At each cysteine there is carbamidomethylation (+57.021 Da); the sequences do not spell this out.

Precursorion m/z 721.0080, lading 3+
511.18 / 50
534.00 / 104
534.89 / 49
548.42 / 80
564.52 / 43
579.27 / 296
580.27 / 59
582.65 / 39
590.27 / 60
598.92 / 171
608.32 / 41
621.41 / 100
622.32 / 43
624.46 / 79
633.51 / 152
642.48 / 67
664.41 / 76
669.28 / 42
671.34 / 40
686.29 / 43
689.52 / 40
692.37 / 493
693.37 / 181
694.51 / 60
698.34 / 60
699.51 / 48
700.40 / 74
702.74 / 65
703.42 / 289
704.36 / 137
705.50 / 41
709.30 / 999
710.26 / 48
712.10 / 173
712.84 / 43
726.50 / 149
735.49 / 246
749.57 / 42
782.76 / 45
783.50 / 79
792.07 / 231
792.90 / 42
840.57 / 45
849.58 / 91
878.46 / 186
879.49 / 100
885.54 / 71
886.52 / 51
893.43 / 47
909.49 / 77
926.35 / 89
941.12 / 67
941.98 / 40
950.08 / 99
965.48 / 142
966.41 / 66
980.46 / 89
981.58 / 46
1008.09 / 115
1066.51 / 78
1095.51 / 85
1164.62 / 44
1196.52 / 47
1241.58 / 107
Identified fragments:
y5 579.27
y6 692.37
y7 878.46
y8 965.48
y9 1066.51
y9++ 534.00
y12++ 703.42
y16++ 950.08
b7 885.54
b9 1095.51
b9++ 548.42
b10 1196.52
b10++ 598.92
b11++ 642.48
b12++ 735.49
b13++ 792.07
b14++ 849.58
b17++ 1008.09
b11-H2O++ 633.51
b12-H2O++ 726.50
y5 isotope 580.27
y6 isotope 693.37
y7 isotope 879.49
b7 isotope 886.52
y8 isotope 966.41
Peptide call: DFQDLHEPLTSWLDSTEK
Estimated probability: 99%
Runners-up: none found
Chemical formula: C96H141N23O34 | Error: +0.5 ppm | Share of listed intensity explained: 52% | Bond coverage: 10 of 17 | Observed mass: 2160.002 Da

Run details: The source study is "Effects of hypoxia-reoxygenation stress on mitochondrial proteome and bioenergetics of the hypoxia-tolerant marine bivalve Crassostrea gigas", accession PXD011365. The sample comes from Magallana gigas. Protein cleavage by trypsin. MS2 resolution: low (0.5 m/z tolerance).